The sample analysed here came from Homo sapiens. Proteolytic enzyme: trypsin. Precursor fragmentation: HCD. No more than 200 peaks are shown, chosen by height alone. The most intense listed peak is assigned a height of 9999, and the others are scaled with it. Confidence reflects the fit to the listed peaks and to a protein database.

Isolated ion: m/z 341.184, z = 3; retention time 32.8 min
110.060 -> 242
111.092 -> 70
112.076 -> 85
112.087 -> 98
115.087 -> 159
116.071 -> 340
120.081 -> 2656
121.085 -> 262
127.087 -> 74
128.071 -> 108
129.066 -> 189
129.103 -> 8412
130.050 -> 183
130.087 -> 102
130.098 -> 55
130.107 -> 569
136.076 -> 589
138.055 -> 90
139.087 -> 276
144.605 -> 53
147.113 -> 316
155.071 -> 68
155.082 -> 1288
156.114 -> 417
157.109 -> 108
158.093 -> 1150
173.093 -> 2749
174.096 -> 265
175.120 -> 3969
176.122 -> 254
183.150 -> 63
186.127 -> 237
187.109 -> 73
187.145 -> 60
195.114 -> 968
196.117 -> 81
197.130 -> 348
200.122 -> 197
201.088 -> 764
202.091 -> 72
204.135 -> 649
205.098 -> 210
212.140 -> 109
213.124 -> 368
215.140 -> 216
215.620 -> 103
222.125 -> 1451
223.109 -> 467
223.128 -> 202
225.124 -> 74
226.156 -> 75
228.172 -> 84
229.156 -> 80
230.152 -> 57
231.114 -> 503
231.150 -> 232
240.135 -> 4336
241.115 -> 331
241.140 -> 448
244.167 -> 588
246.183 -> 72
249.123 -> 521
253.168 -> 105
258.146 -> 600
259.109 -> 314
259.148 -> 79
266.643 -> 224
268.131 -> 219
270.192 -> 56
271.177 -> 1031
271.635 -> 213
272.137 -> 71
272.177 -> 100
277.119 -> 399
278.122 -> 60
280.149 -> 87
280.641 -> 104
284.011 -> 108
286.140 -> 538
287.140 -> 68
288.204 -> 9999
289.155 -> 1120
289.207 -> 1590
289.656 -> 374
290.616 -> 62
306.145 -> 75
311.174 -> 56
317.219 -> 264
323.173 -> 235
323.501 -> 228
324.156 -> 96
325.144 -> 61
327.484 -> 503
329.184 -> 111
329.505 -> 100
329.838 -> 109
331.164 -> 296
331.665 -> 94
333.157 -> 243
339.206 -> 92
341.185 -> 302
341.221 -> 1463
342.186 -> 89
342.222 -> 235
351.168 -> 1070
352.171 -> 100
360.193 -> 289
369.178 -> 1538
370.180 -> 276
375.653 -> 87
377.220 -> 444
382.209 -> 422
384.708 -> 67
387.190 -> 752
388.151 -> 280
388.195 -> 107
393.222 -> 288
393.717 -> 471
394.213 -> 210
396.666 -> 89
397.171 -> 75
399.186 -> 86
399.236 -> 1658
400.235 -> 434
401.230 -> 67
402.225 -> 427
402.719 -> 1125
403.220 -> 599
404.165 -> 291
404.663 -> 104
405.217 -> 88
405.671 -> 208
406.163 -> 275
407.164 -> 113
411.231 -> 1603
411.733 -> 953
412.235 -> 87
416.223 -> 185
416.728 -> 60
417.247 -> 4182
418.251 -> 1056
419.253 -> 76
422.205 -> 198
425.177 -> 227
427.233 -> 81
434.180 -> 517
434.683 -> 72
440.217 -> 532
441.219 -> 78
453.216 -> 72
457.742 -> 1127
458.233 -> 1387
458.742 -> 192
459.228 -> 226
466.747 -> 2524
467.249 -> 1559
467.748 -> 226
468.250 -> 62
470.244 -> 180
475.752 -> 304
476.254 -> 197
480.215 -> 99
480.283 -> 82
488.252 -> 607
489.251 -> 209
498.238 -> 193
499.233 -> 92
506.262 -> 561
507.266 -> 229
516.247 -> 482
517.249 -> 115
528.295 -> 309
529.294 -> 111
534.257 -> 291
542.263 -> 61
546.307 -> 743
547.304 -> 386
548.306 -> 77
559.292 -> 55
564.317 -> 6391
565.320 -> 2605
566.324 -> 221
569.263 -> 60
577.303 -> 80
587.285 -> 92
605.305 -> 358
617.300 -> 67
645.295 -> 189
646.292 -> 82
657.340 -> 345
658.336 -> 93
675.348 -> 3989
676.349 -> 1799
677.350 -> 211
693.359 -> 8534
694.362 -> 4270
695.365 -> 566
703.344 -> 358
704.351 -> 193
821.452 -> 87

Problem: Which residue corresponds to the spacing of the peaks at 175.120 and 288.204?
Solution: Spacing 113.084 -> leucine or isoleucine (L/I), residue mass 113.084.

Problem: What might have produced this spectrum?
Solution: {"AEKEFELR": "firm"}

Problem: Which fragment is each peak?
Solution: 175.12: y_1 | 288.20: y_2 | 144.61: y_2^2+ | 417.25: y_3 | 564.32: y_4 | 693.36: y_5 | 821.45: y_6 | 411.23: y_6^2+ | 475.75: y_7^2+ | 201.09: b_2 | 329.18: b_3 | 157.11: y_1-18 | 158.09: y_1-17 | 270.19: y_2-18 | 271.18: y_2-17 | 399.24: y_3-18 | 200.12: y_3-18^2+ | 546.31: y_4-18 | 675.35: y_5-18 | 402.23: y_6-18^2+ | 402.72: y_6-17^2+ | 466.75: y_7-18^2+ | 311.17: b_3-18 | 440.22: b_4-18 | 587.29: b_5-18 | 173.09: a_2 | 341.19: precursor^3+ | 230.15: EK-28 internal | 240.14: EK-18 internal | 249.12: EF-28 internal | 258.15: EK internal | 259.11: EF-18 internal | 277.12: EF internal | 369.18: EKE-18 internal | 387.19: EKE internal | 388.15: EFE-18 internal | 405.22: KEF internal | 406.16: EFE internal | 534.26: EKEF internal | 112.09: imm. R-17 | 120.08: imm. F | 121.09: imm. F 13C | 174.10: a_2 13C | 176.12: y_1 13C | 202.09: b_2 13C | 241.14: EK-18 internal 13C | 259.15: EK internal 13C | 272.18: y_2-17 13C | 278.12: EF internal 13C | 289.21: y_2 13C | 370.18: EKE-18 internal 13C | 388.20: EKE internal 13C | 403.22: y_6-17^2+ 13C | 407.16: EFE internal 13C | 411.73: y_6^2+ 13C | 412.24: y_6^2+ 13C2 | 418.25: y_3 13C | 419.25: y_3 13C2 | 441.22: b_4-18 13C | 467.25: y_7-18^2+ 13C | 467.75: y_7-18^2+ 13C2 | 468.25: y_7-18^2+ 13C3 | 476.25: y_7^2+ 13C | 565.32: y_4 13C | 566.32: y_4 13C2 | 676.35: y_5-18 13C | 677.35: y_5-18 13C2 | 694.36: y_5 13C | 695.37: y_5 13C2

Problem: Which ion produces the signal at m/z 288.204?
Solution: The peak at m/z 288.204 is the ion y_2, which here means the last 2 residues (LR), charge 1+.

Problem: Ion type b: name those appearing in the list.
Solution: b2 and b3.

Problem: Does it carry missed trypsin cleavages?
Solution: missed=1; after K3.